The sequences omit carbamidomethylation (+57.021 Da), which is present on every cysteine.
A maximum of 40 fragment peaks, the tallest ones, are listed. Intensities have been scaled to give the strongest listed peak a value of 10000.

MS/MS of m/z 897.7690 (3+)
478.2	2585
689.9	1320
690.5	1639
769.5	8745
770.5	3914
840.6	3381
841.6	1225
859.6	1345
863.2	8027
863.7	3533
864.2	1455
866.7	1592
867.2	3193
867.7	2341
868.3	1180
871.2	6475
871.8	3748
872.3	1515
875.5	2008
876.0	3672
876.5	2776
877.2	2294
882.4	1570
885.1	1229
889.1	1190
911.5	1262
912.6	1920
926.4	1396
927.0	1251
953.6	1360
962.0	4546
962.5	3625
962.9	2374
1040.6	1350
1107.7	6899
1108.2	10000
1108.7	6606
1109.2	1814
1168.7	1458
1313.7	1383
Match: SM(ox)GADPGPPDEKDPLGAEAAPGALGQVK (probable)
Share of listed intensity explained: 36%
Bond coverage: 8 of 27
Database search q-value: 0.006
Protein: Microprocessor complex subunit DGCR8 (DGCR8, Q8WYQ5)
Taxon: Homo sapiens
Termini: one end was not made by the enzyme
Stretches of unproven order: S1-D5, P6-D10, E11-D13, P14-L15, G16-A17, P21-K28
Fragment matches:
478.2,b5+
689.9,y15++
769.5,y8+
770.5,y8+ iso1
840.6,y9+
841.6,y9+ iso1
876.0,y18++
911.5,y10+
926.4,b19++
962.0,b20++
1040.6,y11+
1107.7,y23++
1168.7,y13+
1313.7,b13+

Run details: Taxonomy: Homo sapiens. Sample conditions: material: DGCR8 protein gel band; genotype: coilin knockdown; extract: in-gel tryptic digest. Proteins were subjected to digestion with trypsin. Fragmentation was carried out by CID, with Orbitrap Fusion as the instrument. Fragments were measured at unit resolution, so match them within 0.5 m/z.